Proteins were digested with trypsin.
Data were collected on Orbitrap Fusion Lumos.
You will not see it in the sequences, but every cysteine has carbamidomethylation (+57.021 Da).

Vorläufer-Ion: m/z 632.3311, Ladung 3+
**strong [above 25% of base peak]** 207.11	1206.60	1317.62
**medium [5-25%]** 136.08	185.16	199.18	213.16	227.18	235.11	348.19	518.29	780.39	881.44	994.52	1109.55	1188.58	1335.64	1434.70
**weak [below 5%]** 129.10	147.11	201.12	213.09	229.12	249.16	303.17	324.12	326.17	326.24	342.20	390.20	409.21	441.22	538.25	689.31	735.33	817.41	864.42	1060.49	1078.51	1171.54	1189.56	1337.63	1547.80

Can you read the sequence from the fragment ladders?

A precursor at m/z 632.3311 with charge 3+ means a neutral mass of 1893.971 Da.

Take water plus a proton (19.018) as the start and read the y series from the C-terminus:
y1 147.11: +128.09 = K
y3 390.20: +243.09 = possibly D + Q, or E + N, or G + W
y4 518.29: +128.09 = K
y6 780.39: +262.10 = possibly D + F, or M + M
y7 881.44: +101.05 = T
y8 994.52: +113.08 = L/I
y9 1109.55: +115.03 = D
y10 1206.60: +97.05 = P
y11 1335.64: +129.04 = E
y12 1434.70: +99.06 = V
y13 1547.80: +113.10 = L/I
Spacing between the final y ion and MH+: 347.18 = an unassigned stretch

Take a proton (1.007) as the start and read the b series from the N-terminus:
b2 235.11: +234.10 = possibly A + Y, or F + S, or H + P
b3 348.19: +113.08 = L/I

Together the steps give <234.10>LLVEPDLT<262.10>K<243.09>K, with each open stretch written as its mass. Leu and Ile weigh the same, so both are written L.

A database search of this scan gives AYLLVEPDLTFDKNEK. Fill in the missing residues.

234.10 Da is AY, whose residues add up to 234.100.
262.10 Da is FD, whose residues add up to 262.095.
243.09 Da is NE, whose residues add up to 243.086.
Calculated mass 1893.972 Da; observed 1893.971 Da.

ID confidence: 0.99
Fragment annotation: 129.10 y1-H2O, 136.08 Imm-Y, 147.11 y1, 185.16 int(LV-CO), 199.18 int(LL-CO), 201.12 int(VE-CO), 207.11 a2, 213.09 int(PD), 213.16 int(LV), 227.18 int(LL), 229.12 int(VE), 235.11 b2, 326.17 int(VEP), 326.24 int(LLV), 342.20 int(LVE), 348.19 b3, 390.20 y3, 441.22 y7++, 518.29 y4, 780.39 y6, 881.44 y7, 994.52 y8, 1109.55 y9, 1188.58 y10-H2O, 1189.56 y10-NH3, 1206.60 y10, 1317.62 y11-H2O, 1335.64 y11, 1434.70 y12, 1547.80 y13